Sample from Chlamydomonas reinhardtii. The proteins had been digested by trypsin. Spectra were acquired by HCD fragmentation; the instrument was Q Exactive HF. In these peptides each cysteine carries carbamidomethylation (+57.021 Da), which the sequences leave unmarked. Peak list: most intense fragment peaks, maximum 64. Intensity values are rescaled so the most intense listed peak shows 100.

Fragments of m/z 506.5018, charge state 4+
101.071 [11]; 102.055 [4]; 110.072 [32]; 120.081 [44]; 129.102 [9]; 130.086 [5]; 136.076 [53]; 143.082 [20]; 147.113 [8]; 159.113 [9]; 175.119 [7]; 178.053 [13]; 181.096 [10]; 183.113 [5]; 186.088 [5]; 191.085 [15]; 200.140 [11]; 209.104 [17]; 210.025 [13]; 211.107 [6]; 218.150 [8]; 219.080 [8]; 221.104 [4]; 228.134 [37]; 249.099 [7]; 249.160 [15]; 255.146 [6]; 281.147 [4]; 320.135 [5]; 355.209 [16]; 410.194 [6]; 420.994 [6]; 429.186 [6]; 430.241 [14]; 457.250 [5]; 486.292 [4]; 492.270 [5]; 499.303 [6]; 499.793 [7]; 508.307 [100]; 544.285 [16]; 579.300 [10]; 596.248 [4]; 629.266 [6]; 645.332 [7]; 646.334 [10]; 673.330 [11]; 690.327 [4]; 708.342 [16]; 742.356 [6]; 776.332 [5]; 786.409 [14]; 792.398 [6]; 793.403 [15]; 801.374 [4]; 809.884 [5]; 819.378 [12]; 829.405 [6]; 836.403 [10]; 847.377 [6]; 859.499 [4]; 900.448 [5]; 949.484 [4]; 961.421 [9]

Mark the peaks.
y1 at 147.113, y2 at 218.150, y3 at 355.209, y4 at 492.270, y5 at 579.300, y6 at 708.342, y7 at 836.403, y8 at 949.484, y14++ at 809.884, b6 at 742.356, y1-H2O at 129.102, y1-NH3 at 130.086, y2-H2O at 200.140, y5-H2O++ at 281.147, y6-H2O at 690.327, y7-NH3 at 819.378, y7-NH3++ at 410.194, y14-NH3++ at 801.374, a2 at 249.160, internal YQH at 429.186, immonium Q at 101.071, immonium E at 102.055, immonium H at 110.072, immonium F at 120.081, immonium Y at 136.076

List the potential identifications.
IYQHAEFANLQESHHAK [99%]

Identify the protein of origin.
Dynein-1-beta heavy chain, flagellar inner arm I1 complex (DHC10, Q9MBF8), residues 811 to 827.